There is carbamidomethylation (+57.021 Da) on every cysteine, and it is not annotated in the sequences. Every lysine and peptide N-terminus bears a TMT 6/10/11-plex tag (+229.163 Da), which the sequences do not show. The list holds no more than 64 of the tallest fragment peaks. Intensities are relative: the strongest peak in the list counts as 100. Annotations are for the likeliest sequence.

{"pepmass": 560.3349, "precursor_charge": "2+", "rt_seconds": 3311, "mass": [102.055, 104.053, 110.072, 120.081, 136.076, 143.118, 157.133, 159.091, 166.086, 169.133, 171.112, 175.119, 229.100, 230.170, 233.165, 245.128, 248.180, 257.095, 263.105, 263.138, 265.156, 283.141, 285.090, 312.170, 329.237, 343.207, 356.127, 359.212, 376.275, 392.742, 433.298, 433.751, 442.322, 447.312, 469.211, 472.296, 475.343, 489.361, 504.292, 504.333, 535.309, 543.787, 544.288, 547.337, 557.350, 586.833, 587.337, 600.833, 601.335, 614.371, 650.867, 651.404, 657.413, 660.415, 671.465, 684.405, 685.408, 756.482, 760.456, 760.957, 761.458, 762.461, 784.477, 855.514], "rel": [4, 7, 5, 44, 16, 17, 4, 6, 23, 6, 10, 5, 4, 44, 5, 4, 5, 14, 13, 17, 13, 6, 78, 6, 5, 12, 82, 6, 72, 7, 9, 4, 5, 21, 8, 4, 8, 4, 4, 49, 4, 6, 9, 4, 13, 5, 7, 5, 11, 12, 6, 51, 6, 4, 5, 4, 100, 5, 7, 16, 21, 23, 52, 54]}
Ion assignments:
166.086 y1 +F
265.156 y2 +V
329.237 b1 +V
442.322 b2 +L
557.350 b3 +D
614.371 b4 +G
685.408 b5 +A
784.477 b6 +V
855.514 b7 +A
657.413 a5
756.482 a6
120.081 imm. F
230.170 cleaved tag
Ranking:
1) VLDGAVAVF (prob. 99%)
Mods: only the fixed ones
Mass error: +1.2 ppm
Share of listed intensity explained: 34%
Bonds covered: 8 of 8
Protein match: Elongation factor G (fusA, A0A6P1ZH09)
Termini: one end was not made by the enzyme
Order not fixed by the main ion series: none

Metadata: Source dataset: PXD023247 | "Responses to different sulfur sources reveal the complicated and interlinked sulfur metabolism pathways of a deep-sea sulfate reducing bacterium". This sample is of Oceanidesulfovibrio marinus origin. The sample: run type: fraction series; strain: CS1; material: cells. Digest: trypsin. The fragmentation method was HCD, and the measurements were made on Q Exactive Plus.